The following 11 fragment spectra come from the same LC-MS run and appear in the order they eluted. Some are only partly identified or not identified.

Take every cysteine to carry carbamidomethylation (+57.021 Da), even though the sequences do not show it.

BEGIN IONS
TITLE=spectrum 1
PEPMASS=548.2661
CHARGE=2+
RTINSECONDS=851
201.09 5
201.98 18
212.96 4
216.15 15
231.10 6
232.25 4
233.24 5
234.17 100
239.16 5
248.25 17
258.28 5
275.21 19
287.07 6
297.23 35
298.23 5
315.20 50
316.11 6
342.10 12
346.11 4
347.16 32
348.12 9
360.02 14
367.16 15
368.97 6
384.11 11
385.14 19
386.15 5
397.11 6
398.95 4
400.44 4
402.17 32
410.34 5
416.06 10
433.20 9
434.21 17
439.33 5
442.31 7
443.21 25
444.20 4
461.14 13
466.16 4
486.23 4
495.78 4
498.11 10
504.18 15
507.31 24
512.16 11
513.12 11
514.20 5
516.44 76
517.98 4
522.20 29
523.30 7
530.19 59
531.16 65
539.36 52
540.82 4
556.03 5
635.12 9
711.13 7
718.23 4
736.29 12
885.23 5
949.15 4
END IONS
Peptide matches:
1. NNMFNQISK (0.35)
Matched peaks: 234.17 is y2 | 347.16 is y3 | 736.29 is y6 | 434.21 is y7²⁺ | 360.02 is b3 | 507.31 is b4 | 216.15 is y2-H2O | 718.23 is y6-H2O | 342.10 is b3-H2O | 201.09 is a2 | 539.36 is precursor-H2O²⁺

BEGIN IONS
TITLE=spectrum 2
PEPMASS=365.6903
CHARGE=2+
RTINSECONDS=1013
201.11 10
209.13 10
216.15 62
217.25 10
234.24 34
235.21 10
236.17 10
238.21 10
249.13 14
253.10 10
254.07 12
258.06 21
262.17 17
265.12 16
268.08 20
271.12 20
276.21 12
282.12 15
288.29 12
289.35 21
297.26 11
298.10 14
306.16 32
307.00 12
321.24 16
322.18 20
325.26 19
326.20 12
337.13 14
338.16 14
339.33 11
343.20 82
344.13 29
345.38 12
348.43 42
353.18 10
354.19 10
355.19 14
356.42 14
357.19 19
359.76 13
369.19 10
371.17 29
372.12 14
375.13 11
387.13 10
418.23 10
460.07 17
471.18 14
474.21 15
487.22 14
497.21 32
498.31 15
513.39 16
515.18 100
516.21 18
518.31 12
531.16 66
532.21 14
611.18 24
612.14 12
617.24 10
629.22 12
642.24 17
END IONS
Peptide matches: none found

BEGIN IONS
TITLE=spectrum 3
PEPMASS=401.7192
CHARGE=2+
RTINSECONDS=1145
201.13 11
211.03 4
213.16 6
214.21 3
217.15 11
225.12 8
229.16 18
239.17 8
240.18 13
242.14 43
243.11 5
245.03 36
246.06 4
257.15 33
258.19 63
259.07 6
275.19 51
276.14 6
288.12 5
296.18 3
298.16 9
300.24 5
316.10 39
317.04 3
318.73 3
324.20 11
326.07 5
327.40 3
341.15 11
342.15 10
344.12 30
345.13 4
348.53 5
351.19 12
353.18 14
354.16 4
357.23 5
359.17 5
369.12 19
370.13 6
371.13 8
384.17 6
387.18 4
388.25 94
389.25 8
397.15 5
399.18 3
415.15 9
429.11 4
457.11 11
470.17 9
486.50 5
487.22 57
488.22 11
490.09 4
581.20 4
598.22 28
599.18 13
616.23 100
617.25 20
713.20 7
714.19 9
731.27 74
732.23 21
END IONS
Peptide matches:
1. ADEVLQK (0.90)
Matched peaks: 275.19 is y2 | 388.25 is y3 | 487.22 is y4 | 616.23 is y5 | 731.27 is y6 | 316.10 is b3 | 415.15 is b4 | 257.15 is y2-H2O | 371.13 is y3-NH3 | 470.17 is y4-NH3 | 598.22 is y5-H2O | 298.16 is b3-H2O | 397.15 is b4-H2O | 288.12 is a3 | 389.25 is y3 M+1 | 488.22 is y4 M+1 | 599.18 is y5-H2O M+1 | 617.25 is y5 M+1 | 732.23 is y6 M+1

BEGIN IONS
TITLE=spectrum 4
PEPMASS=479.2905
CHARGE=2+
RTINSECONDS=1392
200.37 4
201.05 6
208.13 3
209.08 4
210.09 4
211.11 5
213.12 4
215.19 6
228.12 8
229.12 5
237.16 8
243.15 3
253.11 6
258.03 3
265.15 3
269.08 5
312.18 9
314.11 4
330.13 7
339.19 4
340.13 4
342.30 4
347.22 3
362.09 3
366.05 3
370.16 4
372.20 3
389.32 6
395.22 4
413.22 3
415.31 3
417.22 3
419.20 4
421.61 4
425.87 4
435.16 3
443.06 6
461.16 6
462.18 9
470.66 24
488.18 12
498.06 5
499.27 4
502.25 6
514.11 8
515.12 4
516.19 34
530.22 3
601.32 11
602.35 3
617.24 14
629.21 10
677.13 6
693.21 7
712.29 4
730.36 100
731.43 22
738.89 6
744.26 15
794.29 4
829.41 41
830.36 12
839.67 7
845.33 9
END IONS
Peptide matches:
1. KVLEAIER (0.75)
Matched peaks: 417.22 is y3 | 488.18 is y4 | 617.24 is y5 | 730.36 is y6 | 829.41 is y7 | 228.12 is b2 | 210.09 is b2-H2O | 211.11 is b2-NH3 | 731.43 is y6 M+1 | 830.36 is y7 M+1

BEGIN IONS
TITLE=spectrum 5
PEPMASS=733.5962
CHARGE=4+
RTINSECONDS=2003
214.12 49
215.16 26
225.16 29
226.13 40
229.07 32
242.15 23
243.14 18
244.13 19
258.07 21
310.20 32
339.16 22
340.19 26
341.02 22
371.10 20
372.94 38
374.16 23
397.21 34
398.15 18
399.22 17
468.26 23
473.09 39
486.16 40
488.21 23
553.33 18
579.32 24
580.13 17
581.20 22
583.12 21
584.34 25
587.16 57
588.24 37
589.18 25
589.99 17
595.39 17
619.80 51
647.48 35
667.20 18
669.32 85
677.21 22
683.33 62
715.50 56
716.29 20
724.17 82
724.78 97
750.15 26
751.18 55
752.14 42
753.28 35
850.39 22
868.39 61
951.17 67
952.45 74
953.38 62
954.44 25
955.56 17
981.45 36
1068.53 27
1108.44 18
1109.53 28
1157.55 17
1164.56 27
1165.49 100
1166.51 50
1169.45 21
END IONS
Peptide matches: unassigned

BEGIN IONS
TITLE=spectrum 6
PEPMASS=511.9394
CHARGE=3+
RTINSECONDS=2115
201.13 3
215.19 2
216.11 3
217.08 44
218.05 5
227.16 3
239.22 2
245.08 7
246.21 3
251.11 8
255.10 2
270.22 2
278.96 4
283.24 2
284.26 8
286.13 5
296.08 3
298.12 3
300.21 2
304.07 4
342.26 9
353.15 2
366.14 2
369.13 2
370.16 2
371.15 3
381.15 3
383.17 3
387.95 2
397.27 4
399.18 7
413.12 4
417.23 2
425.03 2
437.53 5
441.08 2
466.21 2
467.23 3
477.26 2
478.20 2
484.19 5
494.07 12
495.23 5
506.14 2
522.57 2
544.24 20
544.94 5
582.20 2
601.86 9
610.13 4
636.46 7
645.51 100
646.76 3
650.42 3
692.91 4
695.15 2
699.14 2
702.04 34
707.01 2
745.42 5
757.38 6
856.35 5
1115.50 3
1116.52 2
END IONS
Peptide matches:
1. MLSDTIVTIRNDR (0.95)
Matched peaks: 387.95 is y6²⁺ | 494.07 is y8²⁺ | 544.24 is y9²⁺ | 601.86 is y10²⁺ | 645.51 is y11²⁺ | 702.04 is y12²⁺ | 245.08 is b2 | 227.16 is b2-H2O | 217.08 is a2

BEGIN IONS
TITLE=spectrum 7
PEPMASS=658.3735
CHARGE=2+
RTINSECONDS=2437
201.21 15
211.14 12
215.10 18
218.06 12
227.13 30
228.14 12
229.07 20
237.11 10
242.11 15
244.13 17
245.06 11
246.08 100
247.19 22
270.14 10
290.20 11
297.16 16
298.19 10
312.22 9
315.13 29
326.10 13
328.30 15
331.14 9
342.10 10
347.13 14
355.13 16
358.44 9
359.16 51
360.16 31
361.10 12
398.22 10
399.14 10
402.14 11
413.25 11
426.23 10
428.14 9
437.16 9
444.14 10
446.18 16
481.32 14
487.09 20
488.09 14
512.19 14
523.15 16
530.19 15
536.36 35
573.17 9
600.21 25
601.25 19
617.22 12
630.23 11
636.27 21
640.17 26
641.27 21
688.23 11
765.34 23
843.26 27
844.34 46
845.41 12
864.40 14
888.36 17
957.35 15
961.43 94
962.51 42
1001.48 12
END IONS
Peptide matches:
1. ILQPVEIANYR (0.85)
Matched peaks: 523.15 is y4 | 636.27 is y5 | 765.34 is y6 | 864.40 is y7 | 961.43 is y8 | 481.32 is y8²⁺ | 227.13 is b2 | 355.13 is b3 | 536.36 is y9-H2O²⁺ | 962.51 is y8 M+1

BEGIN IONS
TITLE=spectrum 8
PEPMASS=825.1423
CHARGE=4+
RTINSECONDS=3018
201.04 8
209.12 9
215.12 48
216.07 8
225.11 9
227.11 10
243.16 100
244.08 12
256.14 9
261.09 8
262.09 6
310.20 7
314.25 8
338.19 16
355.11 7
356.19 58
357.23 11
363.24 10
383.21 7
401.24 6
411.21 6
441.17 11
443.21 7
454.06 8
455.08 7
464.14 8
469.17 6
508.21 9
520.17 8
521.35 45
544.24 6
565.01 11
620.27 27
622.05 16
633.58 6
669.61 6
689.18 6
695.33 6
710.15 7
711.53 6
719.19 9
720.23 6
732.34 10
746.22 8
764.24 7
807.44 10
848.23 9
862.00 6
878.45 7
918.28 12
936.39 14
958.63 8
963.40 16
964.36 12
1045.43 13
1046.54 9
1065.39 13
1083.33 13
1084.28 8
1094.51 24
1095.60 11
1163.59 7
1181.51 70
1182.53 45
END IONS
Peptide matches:
1. HACPDLALHNIYGPTENTTFSTFFEMKR (0.75)
Matched peaks: 958.63 is y7 | 1045.43 is y8 | 918.28 is y15²⁺ | 807.44 is y20³⁺ | 209.12 is b2 | 383.21 is b7²⁺ | 878.45 is b8 | 508.21 is b9²⁺ | 622.05 is b11²⁺ | 732.34 is b13²⁺ | 1046.54 is y8 M+1

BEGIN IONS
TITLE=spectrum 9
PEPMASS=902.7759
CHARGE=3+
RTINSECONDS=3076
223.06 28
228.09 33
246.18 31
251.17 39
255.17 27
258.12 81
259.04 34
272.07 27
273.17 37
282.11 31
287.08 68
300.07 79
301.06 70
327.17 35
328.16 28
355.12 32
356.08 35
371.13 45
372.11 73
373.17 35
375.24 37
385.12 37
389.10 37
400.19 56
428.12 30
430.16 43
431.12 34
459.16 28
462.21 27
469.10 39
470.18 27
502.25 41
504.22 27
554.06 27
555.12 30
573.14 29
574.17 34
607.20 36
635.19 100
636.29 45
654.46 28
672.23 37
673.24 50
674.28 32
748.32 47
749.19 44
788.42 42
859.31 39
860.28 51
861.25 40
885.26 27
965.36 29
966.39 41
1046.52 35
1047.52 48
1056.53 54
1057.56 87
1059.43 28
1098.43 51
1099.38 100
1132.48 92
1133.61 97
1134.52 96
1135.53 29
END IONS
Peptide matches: unknown

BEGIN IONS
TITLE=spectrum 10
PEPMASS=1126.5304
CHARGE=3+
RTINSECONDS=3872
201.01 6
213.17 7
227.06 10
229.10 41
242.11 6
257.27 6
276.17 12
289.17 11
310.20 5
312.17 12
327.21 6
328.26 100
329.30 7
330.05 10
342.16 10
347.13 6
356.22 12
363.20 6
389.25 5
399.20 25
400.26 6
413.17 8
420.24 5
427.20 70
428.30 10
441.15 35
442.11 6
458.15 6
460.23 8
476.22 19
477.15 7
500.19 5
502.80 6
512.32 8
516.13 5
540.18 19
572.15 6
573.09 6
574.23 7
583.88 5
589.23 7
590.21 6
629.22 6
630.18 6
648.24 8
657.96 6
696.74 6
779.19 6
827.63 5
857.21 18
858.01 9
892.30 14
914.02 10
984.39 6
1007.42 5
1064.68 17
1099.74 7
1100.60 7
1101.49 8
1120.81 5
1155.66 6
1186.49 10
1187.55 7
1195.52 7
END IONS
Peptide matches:
1. EAFQLGYQQIFITDAMSTFSDEEHEATLR (0.90)
Matched peaks: 389.25 is y3 | 460.23 is y4 | 984.39 is y8 | 1186.49 is y10 | 1100.60 is y19²⁺ | 857.21 is y22³⁺ | 201.01 is b2 | 476.22 is b4 | 330.05 is b3-H2O | 458.15 is b4-H2O | 629.22 is b6-NH3 | 477.15 is b4 M+1 | 1187.55 is y10 M+1

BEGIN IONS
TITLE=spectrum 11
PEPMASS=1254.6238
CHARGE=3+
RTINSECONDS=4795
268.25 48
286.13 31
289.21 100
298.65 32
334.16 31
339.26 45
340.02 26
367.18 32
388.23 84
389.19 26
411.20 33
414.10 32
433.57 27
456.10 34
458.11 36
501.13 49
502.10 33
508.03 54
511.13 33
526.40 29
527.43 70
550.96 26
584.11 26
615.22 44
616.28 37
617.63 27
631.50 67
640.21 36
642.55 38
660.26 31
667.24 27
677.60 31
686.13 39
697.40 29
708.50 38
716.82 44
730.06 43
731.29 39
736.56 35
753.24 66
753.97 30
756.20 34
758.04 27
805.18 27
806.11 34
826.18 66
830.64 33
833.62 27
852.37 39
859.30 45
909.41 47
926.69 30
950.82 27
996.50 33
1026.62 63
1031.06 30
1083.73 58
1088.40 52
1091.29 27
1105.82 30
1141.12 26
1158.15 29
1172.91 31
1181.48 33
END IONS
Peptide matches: unidentified

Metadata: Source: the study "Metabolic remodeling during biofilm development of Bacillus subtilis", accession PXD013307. This sample is of Bacillus subtilis subsp. subtilis NCIB 3610 = ATCC 6051 = DSM 10 origin. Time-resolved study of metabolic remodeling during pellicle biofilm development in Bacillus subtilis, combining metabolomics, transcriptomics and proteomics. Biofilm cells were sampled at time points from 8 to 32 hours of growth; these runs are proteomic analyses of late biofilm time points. Conditions of this sample: strain: NCIB 3610; material: pellicle biofilm cells; time: 28 h. Digestion: trypsin. Precursor fragmentation: HCD. Fragment m/z values are accurate only to about 0.5.